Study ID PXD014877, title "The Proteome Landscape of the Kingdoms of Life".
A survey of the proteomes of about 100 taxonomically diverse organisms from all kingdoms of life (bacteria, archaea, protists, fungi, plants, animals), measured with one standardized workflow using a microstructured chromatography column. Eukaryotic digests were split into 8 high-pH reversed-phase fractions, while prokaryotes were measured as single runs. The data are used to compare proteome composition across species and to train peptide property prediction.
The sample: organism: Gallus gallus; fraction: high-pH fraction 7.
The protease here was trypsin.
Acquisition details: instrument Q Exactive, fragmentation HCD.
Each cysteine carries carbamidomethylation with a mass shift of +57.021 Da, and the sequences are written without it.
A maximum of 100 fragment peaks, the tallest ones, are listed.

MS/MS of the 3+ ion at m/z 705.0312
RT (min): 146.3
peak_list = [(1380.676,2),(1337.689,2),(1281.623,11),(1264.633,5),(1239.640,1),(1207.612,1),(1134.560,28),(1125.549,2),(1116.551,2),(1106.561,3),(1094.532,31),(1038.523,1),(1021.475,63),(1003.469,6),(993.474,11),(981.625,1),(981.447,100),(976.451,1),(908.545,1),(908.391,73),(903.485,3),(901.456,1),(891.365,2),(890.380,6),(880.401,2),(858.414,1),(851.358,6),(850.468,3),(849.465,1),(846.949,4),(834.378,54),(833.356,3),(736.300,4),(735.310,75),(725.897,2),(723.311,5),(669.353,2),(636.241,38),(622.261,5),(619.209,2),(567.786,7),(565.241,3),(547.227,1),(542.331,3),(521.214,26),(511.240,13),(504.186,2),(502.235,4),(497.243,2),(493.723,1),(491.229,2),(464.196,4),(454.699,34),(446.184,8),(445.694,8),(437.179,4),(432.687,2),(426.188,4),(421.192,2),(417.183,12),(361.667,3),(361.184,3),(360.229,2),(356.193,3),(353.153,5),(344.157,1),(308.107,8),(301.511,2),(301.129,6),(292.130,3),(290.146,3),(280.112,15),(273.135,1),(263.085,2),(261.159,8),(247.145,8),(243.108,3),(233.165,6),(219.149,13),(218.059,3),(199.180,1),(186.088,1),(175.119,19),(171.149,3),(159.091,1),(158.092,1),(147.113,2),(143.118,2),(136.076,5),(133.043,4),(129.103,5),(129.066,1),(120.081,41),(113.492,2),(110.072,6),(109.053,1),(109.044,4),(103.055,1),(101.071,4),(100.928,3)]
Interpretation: CFLNQIVLSHEETPLANK - 0.85
PTMs: only the fixed ones | Cleavages seen: 10 of 17 | Observed mass: 2112.072 Da
Ions assigned: 147.113 [y1], 261.159 [y2], 542.331 [y5], 901.456 [y8], 1038.523 [y9], 1125.549 [y10], 1337.689 [y12], 669.353 [y12++], 725.897 [y13++], 846.949 [y15++], 903.485 [y16++], 308.107 [b2], 421.192 [b3], 129.103 [y1-H2O], 1021.475 [y9-NH3], 858.414 [b7-NH3], 133.043 [a1], 280.112 [a2], 101.071 [Q immonium], 110.072 [H immonium], 120.081 [F immonium]